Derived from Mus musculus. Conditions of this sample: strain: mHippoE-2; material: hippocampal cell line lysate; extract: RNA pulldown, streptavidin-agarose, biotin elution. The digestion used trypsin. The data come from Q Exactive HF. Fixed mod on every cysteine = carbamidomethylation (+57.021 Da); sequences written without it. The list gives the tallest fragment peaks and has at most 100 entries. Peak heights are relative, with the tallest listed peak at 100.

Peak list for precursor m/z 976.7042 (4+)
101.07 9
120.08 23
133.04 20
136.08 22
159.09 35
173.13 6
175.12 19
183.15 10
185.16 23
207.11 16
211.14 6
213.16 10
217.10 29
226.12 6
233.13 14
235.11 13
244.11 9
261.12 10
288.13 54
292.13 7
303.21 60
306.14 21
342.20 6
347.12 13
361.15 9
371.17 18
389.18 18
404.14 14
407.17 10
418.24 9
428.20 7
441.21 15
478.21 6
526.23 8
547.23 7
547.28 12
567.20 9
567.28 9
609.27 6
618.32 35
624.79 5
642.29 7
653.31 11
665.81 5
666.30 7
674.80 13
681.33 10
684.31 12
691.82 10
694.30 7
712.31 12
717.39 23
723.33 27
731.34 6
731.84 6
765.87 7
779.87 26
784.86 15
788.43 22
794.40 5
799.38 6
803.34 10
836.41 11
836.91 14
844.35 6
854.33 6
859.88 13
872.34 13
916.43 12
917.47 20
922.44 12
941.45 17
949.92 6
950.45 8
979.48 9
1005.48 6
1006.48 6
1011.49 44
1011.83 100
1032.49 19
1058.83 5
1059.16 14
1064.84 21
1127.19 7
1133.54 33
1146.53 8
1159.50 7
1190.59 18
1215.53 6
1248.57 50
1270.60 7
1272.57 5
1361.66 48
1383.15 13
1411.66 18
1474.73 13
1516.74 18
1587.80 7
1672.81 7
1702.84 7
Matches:
* FSAYGWCPLGPQCPQSHDIDLIIDTDEAVAEDKR [99%]
Elemental formula: C170H255N45O57S2
Precursor error: -0.1 ppm
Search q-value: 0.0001
Precursor neutral mass: 3902.788 Da
Residues the ladder does not order: F1-S2, Y4-G5, P8-L9, P11-Q12, P14-I19, D20-L21
Ion assignments: y27^3 isotope at 1011.83, y2 at 303.21, b3-H2O at 288.13, y11 at 1248.57, y12 at 1361.66, y27^3 at 1011.49, imm(W) at 159.09, y5 at 618.32, y10 at 1133.54, b2-H2O at 217.10, imm(F) at 120.08, y6 at 717.39, y7 at 788.43, imm(Y) at 136.08, b3 at 306.14, y28^3 at 1064.84, imm(C(cam)) at 133.04, y8 at 917.47, y1 at 175.12, y9 at 1032.49, y27^2 at 1516.74, int CPL at 371.17, y21^2 at 1190.59, y25^2 at 1411.66, y25^3 at 941.45, a2 at 207.11, int GWC at 404.14, b2 at 235.11, b7 at 872.34, y13 at 1474.73, y24^2 at 1383.15, int WC at 347.12, a6 at 684.31, y24^3 at 922.44, y4 at 547.28, b6 at 712.31, int PLGPQC at 653.31, int YGW at 407.17, y12^2 at 681.33, int PL-CO at 183.15, imm(Q) at 101.07, y3 at 418.24, int GW at 244.11, y10^2 at 567.28, int YGWC at 567.20, b5 at 526.23, b6-H2O at 694.30, int CPLG at 428.20, int AYG at 292.13, y15 at 1702.84, y22^2 at 1270.60, a7 at 844.35, int PL at 211.14, b7-H2O at 854.33, int AYGW at 478.21, b21^2 at 1215.53, int IDL at 342.20, int PQ at 226.12, y11^2 at 624.79